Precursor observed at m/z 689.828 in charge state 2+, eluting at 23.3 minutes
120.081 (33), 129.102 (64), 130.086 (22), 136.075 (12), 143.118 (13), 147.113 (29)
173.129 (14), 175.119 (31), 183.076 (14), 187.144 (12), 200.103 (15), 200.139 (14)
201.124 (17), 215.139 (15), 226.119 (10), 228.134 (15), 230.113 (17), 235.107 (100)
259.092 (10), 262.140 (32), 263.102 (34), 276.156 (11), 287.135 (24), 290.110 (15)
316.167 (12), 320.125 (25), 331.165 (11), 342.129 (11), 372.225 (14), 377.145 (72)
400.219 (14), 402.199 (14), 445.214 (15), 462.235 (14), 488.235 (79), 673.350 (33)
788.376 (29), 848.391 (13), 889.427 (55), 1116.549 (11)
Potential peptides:
1. DFGGITN[Deamidated]GKPEDK 0.99
Modifications: deamidation on N7
Elemental formula: C59H91N15O23
Calculated mass: 1377.6412 Da
Protein match: Complex I assembly factor ACAD9, mitochondrial (Acad9, Q8JZN5)
Position in protein: 254-266
Organism: Mus musculus
Neutral mass: 1377.641 Da
Identified fragments:
ion	m/z
immonium F	120.081
y1-H2O	129.102
y1-NH3	130.086
y1	147.113
int IT-CO	187.144
int IT	215.139
int GGI	228.134
a2	235.107
y2	262.140
b2	263.102
b3	320.125
int PED	342.129
b4	377.145
int TN[Deamidated]GK	402.199
y8²⁺	445.214
y4	488.235
y6	673.350
y7	788.376
y8	889.427
y11	1116.549

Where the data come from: Sampled organism(s): Mus musculus. Conditions of this sample: material: kidney mitochondrial membranes; genotype: wild type; health: healthy; time: age 4-5 weeks. Digested with trypsin. MS2 spectra: HCD, acquired on Q Exactive HF.